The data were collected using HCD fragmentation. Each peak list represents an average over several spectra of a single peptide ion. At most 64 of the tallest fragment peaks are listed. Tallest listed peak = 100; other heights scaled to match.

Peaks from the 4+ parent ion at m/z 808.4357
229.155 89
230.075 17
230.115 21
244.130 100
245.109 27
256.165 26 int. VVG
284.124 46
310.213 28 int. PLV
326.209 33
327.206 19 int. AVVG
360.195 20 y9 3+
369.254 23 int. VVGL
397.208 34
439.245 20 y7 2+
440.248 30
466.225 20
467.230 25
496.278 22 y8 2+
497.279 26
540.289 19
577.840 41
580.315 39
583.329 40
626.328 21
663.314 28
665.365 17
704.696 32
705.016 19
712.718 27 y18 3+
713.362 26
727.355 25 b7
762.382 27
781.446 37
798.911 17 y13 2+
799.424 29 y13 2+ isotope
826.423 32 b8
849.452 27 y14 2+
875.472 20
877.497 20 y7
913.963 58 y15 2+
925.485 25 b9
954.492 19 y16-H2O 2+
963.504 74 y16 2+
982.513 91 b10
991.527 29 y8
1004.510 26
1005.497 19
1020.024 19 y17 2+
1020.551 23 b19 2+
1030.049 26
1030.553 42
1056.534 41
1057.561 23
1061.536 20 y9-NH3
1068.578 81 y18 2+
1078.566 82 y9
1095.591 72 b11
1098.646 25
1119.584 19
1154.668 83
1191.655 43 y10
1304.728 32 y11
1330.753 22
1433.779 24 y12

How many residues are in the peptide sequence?
The peptide is 29 residues long.

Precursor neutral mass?
That works out to 3229.714 Da: (m/z − 1.00728) × 4.

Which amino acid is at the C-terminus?
Lysine, i.e. K.

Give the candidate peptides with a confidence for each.
INGSFHAVVGLPLVETYELLSNFNALREK [99%]